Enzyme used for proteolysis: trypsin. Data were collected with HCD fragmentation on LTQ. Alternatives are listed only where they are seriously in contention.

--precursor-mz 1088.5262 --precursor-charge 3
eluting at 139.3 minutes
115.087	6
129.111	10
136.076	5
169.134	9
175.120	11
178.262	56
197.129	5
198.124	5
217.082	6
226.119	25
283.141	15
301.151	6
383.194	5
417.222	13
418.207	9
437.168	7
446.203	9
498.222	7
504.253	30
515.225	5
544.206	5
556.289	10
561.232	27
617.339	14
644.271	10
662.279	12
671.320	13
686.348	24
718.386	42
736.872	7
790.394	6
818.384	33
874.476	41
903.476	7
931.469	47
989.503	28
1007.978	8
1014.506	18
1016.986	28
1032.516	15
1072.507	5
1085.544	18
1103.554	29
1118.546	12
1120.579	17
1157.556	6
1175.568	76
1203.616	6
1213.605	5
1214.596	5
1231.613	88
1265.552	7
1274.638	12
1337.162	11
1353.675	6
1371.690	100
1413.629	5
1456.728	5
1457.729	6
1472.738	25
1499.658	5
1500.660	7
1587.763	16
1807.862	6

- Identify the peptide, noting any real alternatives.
  LAYAHDFITAQPQGYDTPVGEN(+0.98)GVTLSGGQR
Est. probability: 99%
Lower-ranked matches: none close

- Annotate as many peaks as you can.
  y14 1371.690
b11 1231.613
y12 1175.568
b8 931.469
y7 718.386
y9 874.476
b7 818.384
y5 504.253
b10 1103.554
y10 989.503
y20++ 1016.986
internal PQGYD 561.232
y15 1472.738
internal QP 226.119
y14++ 686.348
b10-H2O 1085.544
b9-H2O 1014.506
y16 1587.763
internal PQG 283.141
b9 1032.516
y6 617.339
y4 417.222
b6 671.320
internal PQGYDT 662.279
y11 1118.546
y13 1274.638
y1 175.120
b5 556.289
internal PV-CO 169.134
internal PQGY 446.203
y20-H2O++ 1007.978
a8 903.476
y15++ 736.872
internal GYDT 437.168
internal PVGEN(+0.98) 498.222
y18 1807.862
a7 790.394
a11 1203.616
internal TAQ 301.151
b13 M+1 1457.729
internal DT 217.082
y14-H2O 1353.675
y12-H2O 1157.556
b11-NH3 1214.596
b13 1456.728
internal PVGE 383.194
b11-H2O 1213.605
y21-NH3++ 1072.507
internal PV 197.129
imm(Y) 136.076
internal QP-CO 198.124